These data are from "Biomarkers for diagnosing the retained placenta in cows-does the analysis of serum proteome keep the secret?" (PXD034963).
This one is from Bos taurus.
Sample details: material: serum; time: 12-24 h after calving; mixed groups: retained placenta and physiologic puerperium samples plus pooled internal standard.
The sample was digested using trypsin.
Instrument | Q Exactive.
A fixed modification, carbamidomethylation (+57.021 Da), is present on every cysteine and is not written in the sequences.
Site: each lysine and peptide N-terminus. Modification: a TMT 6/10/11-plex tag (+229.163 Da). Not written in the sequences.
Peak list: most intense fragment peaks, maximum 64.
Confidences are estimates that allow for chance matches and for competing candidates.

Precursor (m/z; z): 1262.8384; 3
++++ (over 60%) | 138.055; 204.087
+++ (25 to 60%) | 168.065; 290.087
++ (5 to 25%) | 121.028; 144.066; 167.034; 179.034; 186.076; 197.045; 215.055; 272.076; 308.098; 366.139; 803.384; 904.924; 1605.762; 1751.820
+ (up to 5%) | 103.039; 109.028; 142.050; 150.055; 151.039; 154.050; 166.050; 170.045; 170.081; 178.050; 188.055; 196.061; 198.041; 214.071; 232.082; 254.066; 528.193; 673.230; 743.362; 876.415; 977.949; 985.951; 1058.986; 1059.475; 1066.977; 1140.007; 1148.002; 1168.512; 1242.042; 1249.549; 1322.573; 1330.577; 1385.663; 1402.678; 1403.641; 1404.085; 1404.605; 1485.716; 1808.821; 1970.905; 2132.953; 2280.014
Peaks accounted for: nothing assigned
Match: none found
Observed mass: 3785.493 Da